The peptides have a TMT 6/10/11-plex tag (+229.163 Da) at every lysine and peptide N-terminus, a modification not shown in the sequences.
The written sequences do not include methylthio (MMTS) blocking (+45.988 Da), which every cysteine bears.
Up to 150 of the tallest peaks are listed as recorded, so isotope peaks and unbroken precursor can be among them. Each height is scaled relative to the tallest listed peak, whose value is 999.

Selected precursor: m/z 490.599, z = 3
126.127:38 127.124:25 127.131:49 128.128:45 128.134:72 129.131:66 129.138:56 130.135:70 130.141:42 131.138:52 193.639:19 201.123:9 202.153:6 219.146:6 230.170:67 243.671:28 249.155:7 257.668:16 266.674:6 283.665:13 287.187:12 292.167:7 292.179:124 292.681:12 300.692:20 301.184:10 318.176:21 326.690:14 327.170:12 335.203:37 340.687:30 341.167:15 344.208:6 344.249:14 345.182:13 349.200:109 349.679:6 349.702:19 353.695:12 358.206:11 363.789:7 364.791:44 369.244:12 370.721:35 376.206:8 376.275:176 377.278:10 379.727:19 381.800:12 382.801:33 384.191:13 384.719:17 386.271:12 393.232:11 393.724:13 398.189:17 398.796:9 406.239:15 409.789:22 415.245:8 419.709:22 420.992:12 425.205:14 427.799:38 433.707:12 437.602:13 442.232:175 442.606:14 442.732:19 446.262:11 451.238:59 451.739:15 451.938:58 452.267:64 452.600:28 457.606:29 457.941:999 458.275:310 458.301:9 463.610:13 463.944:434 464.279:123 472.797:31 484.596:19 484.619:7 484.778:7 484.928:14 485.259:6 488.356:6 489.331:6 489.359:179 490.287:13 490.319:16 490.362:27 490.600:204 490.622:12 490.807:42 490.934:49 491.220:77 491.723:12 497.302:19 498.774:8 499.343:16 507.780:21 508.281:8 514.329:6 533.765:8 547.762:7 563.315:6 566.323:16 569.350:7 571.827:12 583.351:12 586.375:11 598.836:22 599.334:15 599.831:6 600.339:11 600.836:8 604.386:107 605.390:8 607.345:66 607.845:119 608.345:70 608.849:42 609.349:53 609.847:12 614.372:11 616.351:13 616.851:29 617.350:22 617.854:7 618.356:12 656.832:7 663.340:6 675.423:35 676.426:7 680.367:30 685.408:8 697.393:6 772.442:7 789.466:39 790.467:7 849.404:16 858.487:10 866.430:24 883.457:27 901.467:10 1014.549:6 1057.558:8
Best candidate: RQS[Phospho]NADIK
ID confidence: almost certain
Competing matches: none in contention
Chemical formula: C53[13C]8H107N16[15N]2O21P
Monoisotopic mass: 1468.7805 Da
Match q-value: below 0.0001
Measured neutral mass: 1468.775 Da
Peak labels: 126.13 [tag reporter], 127.12 [tag reporter], 127.13 [tag reporter], 128.13 [tag reporter], 128.13 [tag reporter], 129.13 [tag reporter], 129.14 [tag reporter], 130.14 [tag reporter], 130.14 [tag reporter], 131.14 [tag reporter], 193.64 [b1^2+], 230.17 [cleaved tag], 249.16 [b2-NH3^2+], 257.67 [b2^2+], 292.18 [b3-H3PO4^2+], 292.68 [b3-H3PO4^2+ M+1], 341.17 [b3^2+], 349.20 [b4-H3PO4^2+], 349.70 [b4-H3PO4^2+ M+1], 376.28 [y1], 377.28 [y1 M+1], 384.72 [b5-H3PO4^2+], 386.27 [b1], 398.19 [b4^2+], 433.71 [b5^2+], 442.23 [b6-H3PO4^2+], 442.73 [b6-H3PO4^2+ M+1], 457.94 [p-H3PO4^3+], 458.28 [p-H3PO4^3+ M+1], 484.60 [p-H2O^3+], 484.93 [p-H2O^3+ M+1], 485.26 [p-H2O^3+ M+2], 490.60 [p^3+], 490.93 [p^3+ M+1], 497.30 [b2-NH3], 498.77 [b7-H3PO4^2+], 514.33 [b2], 533.77 [y7-H2O^2+], 547.76 [b7^2+], 583.35 [b3-H3PO4], 586.38 [y3-H2O], 604.39 [y3], 605.39 [y3 M+1], 675.42 [y4], 676.43 [y4 M+1], 697.39 [b4-H3PO4], 772.44 [y5-NH3], 789.47 [y5], 790.47 [y5 M+1], 858.49 [y6-H3PO4], 883.46 [b6-H3PO4]

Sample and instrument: The sample was prepared from Mus musculus. Enzymatic digestion was performed using trypsin. Measurements were performed with Orbitrap Fusion Lumos as the instrument.